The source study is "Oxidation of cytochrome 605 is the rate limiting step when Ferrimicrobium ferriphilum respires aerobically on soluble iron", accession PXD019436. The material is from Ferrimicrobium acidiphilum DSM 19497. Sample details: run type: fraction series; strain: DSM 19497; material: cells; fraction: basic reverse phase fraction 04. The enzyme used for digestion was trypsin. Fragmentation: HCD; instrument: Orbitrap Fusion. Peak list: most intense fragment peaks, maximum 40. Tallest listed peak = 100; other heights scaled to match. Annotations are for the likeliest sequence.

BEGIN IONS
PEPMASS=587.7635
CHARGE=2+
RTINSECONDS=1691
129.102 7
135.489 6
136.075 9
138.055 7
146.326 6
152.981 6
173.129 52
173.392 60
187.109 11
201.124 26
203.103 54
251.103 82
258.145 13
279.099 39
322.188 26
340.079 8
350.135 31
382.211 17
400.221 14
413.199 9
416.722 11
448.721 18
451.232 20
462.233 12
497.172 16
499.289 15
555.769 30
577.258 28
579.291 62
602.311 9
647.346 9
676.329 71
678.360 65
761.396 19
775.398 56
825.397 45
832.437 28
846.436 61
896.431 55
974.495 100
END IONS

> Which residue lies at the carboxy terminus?
Residue: arginine (R).

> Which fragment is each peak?
y2+ +FR = 322.188 | y3+ +E = 451.232 | y4+ +Q = 579.291 | y5+ +V = 678.360 | y6+ +M(+15.99) = 825.397 | y6++ = 413.199 | y7+ +A = 896.431 | y7++ = 448.721 | b2+ +DY = 279.099 | b3+ +A = 350.135 | b4+ +M(+15.99) = 497.172 | y6-CH4SO+ = 761.396 | y7-CH4SO+ = 832.437 | y7-CH4SO++ = 416.722 | a2+ = 251.103 | prec-CH4SO++ = 555.769 | Imm-Y = 136.075

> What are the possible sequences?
{"DYAM(+15.99)VQEFR": "99%"}
Likely interfering peptide: SLGAAVVDEASR (2+, m/z 587.81): b2+ = 201.124 | b3+ = 258.145 | b5+ = 400.221 | y4+ = 462.233 | b6+ = 499.289 | y5+ = 577.258 | y6+ = 676.329 | y7+ = 775.398 | y8+ = 846.436 | y10+ = 974.495